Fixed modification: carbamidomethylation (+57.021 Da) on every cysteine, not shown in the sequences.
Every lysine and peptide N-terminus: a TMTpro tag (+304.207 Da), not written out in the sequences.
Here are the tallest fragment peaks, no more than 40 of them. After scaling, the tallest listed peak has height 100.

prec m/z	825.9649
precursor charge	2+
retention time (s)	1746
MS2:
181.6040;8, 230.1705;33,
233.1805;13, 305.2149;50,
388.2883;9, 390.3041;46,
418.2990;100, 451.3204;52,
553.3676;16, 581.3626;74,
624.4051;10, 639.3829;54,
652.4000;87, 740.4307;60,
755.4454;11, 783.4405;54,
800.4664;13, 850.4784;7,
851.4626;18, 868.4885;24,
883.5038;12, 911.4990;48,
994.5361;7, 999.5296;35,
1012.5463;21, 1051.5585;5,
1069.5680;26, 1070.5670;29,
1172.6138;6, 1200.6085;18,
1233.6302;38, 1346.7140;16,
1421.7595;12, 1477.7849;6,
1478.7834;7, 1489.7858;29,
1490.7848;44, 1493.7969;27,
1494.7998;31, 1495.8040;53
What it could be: {"LYAMQTGMK": "99%"}
Mods: only the fixed ones; Molecular formula: C61[13C]14H125N13[15N]4O19S2; Intensity explained: 75%; Bonds covered: 8 of 8; Source protein: Vacuolar protein sorting-associated protein VTA1 homolog (Vta1, Q9CR26)
Peaks accounted for: cleaved tag 305.2149; a1+ 390.3041; b1+ 418.2990; y1+ 451.3204; a2+ 553.3676; b2+ 581.3626; a3+ 624.4051; y3+ 639.3829; b3+ 652.4000; y4+ 740.4307; a4+ 755.4454; b4+ 783.4405; y5-H2O+ 850.4784; y5-NH3+ 851.4626; y5+ 868.4885; a5+ 883.5038; b5+ 911.4990; b6-H2O+ 994.5361; y6+ 999.5296; b6+ 1012.5463; b7-H2O+ 1051.5585; b7+ 1069.5680; y7+ 1070.5670; a8+ 1172.6138; b8+ 1200.6085; y8+ 1233.6302

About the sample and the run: Sample from Mus musculus. Enzyme used for proteolysis: trypsin. MS2 spectra: HCD, acquired on Orbitrap Eclipse.